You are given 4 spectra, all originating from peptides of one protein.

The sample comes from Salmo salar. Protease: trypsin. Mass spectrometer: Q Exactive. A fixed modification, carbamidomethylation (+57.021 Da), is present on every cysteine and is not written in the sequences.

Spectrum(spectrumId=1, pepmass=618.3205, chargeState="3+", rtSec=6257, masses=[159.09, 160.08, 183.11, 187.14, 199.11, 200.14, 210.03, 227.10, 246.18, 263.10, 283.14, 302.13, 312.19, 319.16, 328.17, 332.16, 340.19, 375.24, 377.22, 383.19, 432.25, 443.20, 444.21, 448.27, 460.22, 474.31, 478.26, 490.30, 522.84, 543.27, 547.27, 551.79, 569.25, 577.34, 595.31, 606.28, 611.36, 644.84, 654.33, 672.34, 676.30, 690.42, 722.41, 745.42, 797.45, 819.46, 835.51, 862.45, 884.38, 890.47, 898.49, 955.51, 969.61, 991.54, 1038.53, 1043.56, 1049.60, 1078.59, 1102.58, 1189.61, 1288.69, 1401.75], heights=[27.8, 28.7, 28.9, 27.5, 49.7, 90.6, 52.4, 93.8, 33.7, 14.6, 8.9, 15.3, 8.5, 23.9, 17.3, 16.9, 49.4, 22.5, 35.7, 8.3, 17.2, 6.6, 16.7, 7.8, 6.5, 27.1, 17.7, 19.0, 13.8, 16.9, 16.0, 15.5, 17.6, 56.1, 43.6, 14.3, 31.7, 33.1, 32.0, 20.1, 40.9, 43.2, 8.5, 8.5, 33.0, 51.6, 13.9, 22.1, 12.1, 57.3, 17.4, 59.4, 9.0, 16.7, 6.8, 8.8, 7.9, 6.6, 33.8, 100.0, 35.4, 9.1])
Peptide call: MTINTDVSTAELSIMVK - confident, 99%
Matched peaks: {"y2": 246.18, "y3": 377.22, "y4": 490.30, "y5": 577.34, "y6": 690.42, "y7": 819.46, "y9": 991.54, "y10": 1078.59, "b4": 460.22, "b6": 676.30, "b3-H2O": 328.17, "b4-NH3": 443.20}

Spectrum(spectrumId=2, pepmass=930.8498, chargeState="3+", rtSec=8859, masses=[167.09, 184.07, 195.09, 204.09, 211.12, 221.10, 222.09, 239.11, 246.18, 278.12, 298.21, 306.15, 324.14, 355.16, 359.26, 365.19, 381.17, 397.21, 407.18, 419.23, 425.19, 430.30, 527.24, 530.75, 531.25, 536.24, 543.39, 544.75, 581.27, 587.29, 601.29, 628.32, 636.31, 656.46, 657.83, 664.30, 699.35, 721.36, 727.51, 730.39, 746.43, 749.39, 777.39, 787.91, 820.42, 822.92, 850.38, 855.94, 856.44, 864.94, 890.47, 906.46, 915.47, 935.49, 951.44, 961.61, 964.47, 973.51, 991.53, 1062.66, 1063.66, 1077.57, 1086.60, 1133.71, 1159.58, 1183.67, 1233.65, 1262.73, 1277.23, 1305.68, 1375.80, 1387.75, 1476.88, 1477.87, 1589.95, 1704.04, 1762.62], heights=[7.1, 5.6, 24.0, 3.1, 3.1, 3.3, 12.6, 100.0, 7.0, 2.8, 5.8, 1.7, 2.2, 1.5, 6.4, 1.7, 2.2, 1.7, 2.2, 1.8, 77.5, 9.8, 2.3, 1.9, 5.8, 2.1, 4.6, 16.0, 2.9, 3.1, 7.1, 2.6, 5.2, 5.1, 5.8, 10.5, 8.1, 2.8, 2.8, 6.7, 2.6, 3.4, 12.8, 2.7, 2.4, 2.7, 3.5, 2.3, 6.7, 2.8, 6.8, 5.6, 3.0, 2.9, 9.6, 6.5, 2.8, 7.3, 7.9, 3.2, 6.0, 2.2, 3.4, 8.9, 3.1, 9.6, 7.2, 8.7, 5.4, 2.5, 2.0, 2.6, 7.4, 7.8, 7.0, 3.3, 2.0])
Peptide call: THWPVSENHLLTLEATAYALLALVK - probable, 90%
Matched peaks: {"y2": 246.18, "y3": 359.26, "y4": 430.30, "y5": 543.39, "y6": 656.46, "y7": 727.51, "y9": 961.61, "y10": 1062.66, "y11": 1133.71, "y12": 1262.73, "y13": 1375.80, "y14": 1476.88, "y15": 1589.95, "y22 2+": 1183.67, "b2": 239.11, "b3": 425.19, "b8": 951.44, "b9 2+": 544.75, "b10 2+": 601.29, "b11 2+": 657.83, "b15 2+": 864.94, "b16 2+": 915.47, "b2-H2O": 221.10, "b3-H2O": 407.18, "b9-NH3 2+": 536.24, "b12-H2O 2+": 699.35, "b14-H2O 2+": 820.42, "b15-H2O 2+": 855.94, "b15-NH3 2+": 856.44, "b16-H2O 2+": 906.46, "a2": 211.12, "a3": 397.21, "int ALL": 298.21, "int AYA": 306.15, "int HW": 324.14, "int NHL": 365.19, "int AYAL": 419.23, "int PVSEN": 527.24}

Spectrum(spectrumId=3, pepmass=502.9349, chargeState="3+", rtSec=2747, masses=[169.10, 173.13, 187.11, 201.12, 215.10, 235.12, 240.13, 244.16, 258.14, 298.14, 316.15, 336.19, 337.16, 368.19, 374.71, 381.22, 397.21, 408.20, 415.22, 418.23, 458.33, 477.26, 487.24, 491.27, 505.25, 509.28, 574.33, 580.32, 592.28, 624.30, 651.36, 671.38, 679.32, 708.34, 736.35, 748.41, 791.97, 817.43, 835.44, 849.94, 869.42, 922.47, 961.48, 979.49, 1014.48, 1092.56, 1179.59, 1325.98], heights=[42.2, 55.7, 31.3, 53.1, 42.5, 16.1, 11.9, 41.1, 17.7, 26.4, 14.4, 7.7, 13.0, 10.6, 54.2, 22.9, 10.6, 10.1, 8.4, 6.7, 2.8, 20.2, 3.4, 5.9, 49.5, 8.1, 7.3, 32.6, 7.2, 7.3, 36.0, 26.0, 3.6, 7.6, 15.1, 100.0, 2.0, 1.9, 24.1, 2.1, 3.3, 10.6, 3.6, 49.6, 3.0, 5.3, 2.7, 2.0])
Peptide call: VDLSLGSSPAAQHPK - confident, 99%
Matched peaks: {"y2": 244.16, "y3": 381.22, "y4": 509.28, "y5": 580.32, "y6": 651.36, "y7": 748.41, "y7 2+": 374.71, "y8": 835.44, "y8 2+": 418.23, "y9": 922.47, "y10": 979.49, "b2": 215.10, "b4": 415.22, "y4-H2O": 491.27, "y8-H2O": 817.43, "y10-H2O": 961.48, "b4-H2O": 397.21, "a2": 187.11, "int PA": 169.10, "int LS-CO": 173.13, "int LS": 201.12, "int HP": 235.12, "int PAA": 240.13, "int SLG": 258.14, "int DLS-H2O": 298.14, "int DLS": 316.15, "int AQH": 337.16, "int PAAQ": 368.19, "int AAQH": 408.20, "int PAAQH": 505.25}

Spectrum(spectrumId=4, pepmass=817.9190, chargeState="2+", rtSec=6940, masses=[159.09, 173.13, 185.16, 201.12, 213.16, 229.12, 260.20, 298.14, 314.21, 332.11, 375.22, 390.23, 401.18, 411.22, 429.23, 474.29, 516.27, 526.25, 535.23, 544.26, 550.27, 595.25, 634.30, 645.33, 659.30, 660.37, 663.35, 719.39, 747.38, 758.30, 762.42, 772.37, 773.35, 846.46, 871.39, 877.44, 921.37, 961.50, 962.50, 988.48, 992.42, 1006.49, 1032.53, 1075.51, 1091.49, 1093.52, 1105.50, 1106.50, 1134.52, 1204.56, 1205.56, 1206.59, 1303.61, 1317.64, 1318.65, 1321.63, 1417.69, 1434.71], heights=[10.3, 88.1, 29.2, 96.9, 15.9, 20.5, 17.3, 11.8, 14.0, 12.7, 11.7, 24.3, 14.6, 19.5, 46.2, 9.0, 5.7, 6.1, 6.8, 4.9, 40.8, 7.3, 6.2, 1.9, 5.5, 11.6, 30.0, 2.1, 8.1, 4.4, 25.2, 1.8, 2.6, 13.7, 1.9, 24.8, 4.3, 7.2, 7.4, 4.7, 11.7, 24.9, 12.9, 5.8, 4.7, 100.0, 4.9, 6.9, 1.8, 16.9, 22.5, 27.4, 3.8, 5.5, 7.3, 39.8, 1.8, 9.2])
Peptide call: SLIDISEDVLCSGVK - confident, 99%
Matched peaks: {"y4": 390.23, "y5": 550.27, "y6": 663.35, "y7": 762.42, "y8": 877.44, "y9": 1006.49, "y10": 1093.52, "y11": 1206.59, "y12": 1321.63, "y13": 1434.71, "b2": 201.12, "b3": 314.21, "b4": 429.23, "y6-H2O": 645.33, "y9-H2O": 988.48, "y10-H2O": 1075.51, "y12-H2O": 1303.61, "y13-NH3": 1417.69, "b4-H2O": 411.22, "a2": 173.13, "int VL-CO": 185.16, "int VL": 213.16, "int ID": 229.12, "int SED": 332.11}

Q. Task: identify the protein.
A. Complement C3 isoform X1 (LOC106564830, A0A1S3L7F1).